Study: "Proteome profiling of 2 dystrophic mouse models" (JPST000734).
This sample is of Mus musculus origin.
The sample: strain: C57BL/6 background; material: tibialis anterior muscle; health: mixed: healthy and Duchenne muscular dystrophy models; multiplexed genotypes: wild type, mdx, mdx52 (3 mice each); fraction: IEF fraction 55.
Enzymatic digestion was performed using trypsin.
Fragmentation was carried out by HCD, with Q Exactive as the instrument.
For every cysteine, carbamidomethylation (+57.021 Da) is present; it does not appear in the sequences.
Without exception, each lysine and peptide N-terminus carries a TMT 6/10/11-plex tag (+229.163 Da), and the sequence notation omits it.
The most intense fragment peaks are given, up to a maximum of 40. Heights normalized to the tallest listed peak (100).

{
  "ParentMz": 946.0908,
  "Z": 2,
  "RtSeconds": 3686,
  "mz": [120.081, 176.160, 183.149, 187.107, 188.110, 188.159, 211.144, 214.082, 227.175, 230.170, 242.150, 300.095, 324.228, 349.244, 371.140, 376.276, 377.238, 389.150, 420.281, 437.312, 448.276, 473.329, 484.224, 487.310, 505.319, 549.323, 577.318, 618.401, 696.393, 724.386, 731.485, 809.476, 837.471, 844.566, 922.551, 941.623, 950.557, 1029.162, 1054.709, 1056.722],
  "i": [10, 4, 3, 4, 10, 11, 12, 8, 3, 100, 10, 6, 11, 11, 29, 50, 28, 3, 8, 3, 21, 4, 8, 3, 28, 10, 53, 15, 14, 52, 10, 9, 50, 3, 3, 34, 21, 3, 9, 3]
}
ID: FAEFLLPLLIEK
Conf.: 99%
Formula: C88[13C]8H153N15[15N]2O21
Theoretical neutral mass: 1890.1636 Da
Backbone bonds with an ion: 11 of 11
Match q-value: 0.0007
Source protein: MMS19 nucleotide excision repair protein homolog (Mms19, Q9D071)
Organism: Mus musculus
Matched peaks: 120.081 imm F; 183.149 int(LP-CO); 211.144 int(LP); 227.175 int(LL); 230.170 tag ion; 324.228 int(LLP); 349.244 a1; 376.276 y1; 377.238 b1; 420.281 a2; 437.312 int(LLPL); 448.276 b2; 487.310 y2-H2O; 505.319 y2; 549.323 a3; 577.318 b3; 618.401 y3; 696.393 a4; 724.386 b4; 731.485 y4; 809.476 a5; 837.471 b5; 844.566 y5; 941.623 y6; 950.557 b6; 1054.709 y7